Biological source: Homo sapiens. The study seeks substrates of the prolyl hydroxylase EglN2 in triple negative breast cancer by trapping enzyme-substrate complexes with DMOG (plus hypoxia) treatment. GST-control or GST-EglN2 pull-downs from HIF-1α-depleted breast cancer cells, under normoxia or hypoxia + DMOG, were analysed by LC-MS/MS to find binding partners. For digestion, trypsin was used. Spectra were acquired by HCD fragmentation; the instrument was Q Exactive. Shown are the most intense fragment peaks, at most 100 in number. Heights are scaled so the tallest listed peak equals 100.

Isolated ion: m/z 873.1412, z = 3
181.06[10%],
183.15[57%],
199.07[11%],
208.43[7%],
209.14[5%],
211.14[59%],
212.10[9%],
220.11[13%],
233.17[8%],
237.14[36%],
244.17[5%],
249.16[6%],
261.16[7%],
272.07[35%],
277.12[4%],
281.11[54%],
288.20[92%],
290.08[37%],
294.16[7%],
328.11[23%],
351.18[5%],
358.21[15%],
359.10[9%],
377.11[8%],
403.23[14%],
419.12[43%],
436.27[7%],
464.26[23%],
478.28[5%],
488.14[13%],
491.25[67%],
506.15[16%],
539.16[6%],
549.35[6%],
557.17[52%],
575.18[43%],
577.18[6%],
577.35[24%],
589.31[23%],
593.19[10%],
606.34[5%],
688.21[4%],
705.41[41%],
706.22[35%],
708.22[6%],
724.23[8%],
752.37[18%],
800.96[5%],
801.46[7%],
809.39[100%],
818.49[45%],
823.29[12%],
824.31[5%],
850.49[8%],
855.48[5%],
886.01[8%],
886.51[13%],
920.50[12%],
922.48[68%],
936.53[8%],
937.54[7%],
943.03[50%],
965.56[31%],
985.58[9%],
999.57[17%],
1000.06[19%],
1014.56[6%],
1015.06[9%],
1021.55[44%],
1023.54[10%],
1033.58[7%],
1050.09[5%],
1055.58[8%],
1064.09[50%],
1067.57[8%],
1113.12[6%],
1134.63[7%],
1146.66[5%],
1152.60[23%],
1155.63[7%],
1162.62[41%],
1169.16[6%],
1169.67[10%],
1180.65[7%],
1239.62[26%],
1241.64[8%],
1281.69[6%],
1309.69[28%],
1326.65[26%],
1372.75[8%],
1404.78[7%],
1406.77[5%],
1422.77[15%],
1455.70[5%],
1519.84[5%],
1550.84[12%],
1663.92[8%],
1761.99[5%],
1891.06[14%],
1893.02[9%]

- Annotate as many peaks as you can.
    209.14 a2
  237.14 b2
  281.11 y2
  294.16 b3
  351.18 b4
  358.21 internal IFP
  436.27 a5
  464.26 b5
  491.25 y4
  549.35 a6
  577.35 b6
  705.41 b7
  800.96 b15^2
  801.46 b8-NH3
  818.49 b8
  850.49 b16^2
  886.01 b17^2
  886.51 b17^2+i
  943.03 b18^2
  965.56 b9
  999.57 b19^2
  1055.58 b20-NH3^2
  1064.09 b20^2
  1169.16 b22^2
  1169.67 b22^2+i
  1404.78 b13

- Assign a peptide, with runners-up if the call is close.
  VHGGLLQIFPEGRPVVANIEPLFD, probability 99%

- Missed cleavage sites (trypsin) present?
  There are none.

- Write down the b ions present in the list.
  b2, b3, b4, b5, b6, b7, b8, b9, b13, b15, b16, b17, b18, b19, b20 and b22.